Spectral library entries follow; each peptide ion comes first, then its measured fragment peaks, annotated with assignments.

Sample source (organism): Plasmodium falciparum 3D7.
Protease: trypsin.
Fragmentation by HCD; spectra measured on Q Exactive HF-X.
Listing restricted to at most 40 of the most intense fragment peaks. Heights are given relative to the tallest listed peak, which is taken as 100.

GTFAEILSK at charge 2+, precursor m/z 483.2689
70.066 5
72.082 21
74.061 4 "imm. T"
75.045 6
86.097 100 "imm. L/I"
120.081 20 "imm. F"
129.055 12
131.071 23
159.092 15
175.119 14
199.181 26
205.107 8
227.175 6
233.165 4
261.133 5
270.146 5
279.145 4
304.171 2
323.148 2
347.230 2 "y3"
348.158 2 "int. FAE"
353.182 2
391.202 4
405.198 2
460.315 2 "y4"
467.228 2
523.265 3
571.774 2
580.286 5
589.360 4 "y5"
607.331 4
608.312 2
615.804 14
660.394 5 "y6"
700.330 4
708.843 14
758.381 4
807.466 2 "y7"
808.904 1
809.391 2
P(correct): 99%

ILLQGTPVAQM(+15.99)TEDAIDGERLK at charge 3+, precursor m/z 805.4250
169.134 10 "int. PV-CO"
197.129 6 "int. PV"
199.181 89 "a2"
225.124 6
227.176 100 "b2"
242.150 27 "int. LQ"
299.173 8 "int. LQG"
340.260 12 "b3"
355.197 5 "int. GTPV"
355.237 6 "int. LLQ"
357.289 4
382.208 6
396.226 5 "int. PVAQ"
400.220 7 "int. LQGT"
416.299 8 "y3"
495.295 5
602.363 47 "y5"
717.390 24 "y6"
764.885 7 "y14-CH4SO^2+"
796.885 19 "y14^2+"
830.479 10 "y7"
862.946 30 "y16-CH4SO^2+"
894.945 96 "y16^2+"
901.513 27 "y8"
941.982 15 "y18-CH4SO^2+"
945.468 12 "y17^2+"
964.976 15 "y18-H2O^2+"
973.982 45 "y18^2+"
1016.540 16 "y9"
1029.500 26 "y19-NH3^2+"
1038.012 14 "y19^2+"
1094.556 19 "y20^2+"
1145.583 10 "y10"
1246.630 18 "y11"
1329.671 8 "y12-CH4SO"
1393.666 12 "y12"
1521.730 8 "y13"
1528.767 7 "y14-CH4SO"
1592.764 14 "y14"
1788.891 7 "y16"
P(correct): 99%